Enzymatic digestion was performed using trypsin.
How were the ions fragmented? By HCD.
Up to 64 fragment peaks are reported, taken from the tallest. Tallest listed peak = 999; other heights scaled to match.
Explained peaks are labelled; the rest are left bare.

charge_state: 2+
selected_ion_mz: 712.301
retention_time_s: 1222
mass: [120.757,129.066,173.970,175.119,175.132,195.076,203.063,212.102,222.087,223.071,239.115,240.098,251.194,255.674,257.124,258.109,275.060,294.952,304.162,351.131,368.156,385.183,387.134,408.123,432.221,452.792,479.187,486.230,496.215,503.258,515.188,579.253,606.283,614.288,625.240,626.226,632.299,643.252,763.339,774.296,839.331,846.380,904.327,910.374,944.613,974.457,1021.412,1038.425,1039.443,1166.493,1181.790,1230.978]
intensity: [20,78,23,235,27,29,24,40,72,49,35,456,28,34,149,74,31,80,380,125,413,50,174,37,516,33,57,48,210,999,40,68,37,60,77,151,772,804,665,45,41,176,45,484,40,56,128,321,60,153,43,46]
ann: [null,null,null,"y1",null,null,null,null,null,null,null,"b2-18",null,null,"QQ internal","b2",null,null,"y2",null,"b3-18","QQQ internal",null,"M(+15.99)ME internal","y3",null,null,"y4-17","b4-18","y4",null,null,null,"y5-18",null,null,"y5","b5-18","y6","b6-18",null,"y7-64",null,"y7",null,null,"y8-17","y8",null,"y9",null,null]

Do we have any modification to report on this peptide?
Yes, the peptide is modified: oxidation on M5.

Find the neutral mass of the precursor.
Multiplying (m/z − 1.00728) by 2 gives a neutral mass of 1422.587 Da.

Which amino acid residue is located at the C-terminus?
R = arginine.

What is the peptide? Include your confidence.
EQQQM(+15.99)MEAQER (confidence 99%)

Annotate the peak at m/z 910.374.
m/z 910.374 corresponds to y7, i.e. the last 7 residues (MMEAQER), charge 1+.

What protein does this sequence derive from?
Guanylate-binding protein 7 (GBP7, Q8N8V2), residues 511 to 521 (other genes whose proteins hold it: 1).

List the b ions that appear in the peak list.
b2.

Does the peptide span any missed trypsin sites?
It has none.